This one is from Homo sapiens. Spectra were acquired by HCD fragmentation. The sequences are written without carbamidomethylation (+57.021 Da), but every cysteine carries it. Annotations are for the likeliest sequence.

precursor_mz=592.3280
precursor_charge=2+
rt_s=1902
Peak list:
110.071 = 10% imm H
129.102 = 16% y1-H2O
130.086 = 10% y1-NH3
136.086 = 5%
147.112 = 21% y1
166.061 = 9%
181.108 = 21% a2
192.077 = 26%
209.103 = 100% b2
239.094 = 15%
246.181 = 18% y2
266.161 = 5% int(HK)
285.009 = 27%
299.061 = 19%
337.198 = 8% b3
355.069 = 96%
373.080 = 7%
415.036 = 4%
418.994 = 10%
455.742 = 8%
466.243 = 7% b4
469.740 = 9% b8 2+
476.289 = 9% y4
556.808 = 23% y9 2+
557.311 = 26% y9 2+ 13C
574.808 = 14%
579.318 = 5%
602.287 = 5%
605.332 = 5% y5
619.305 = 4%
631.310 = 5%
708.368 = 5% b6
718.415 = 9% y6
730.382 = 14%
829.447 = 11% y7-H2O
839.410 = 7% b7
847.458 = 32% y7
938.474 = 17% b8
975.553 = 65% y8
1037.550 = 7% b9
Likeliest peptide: AHKELEMVVK
Probability correct: 99%
Elemental formula: C52H90N14O15S | Monoisotopic mass: 1182.6431 Da | Mass error: -1.4 ppm | Cleavages seen: 9 of 9 | Protein: Ephexin-1 (NGEF, Q8N5V2) | Residues: 443-452 | Species: Homo sapiens | Observed mass: 1182.641 Da | Residues the ladder does not order: none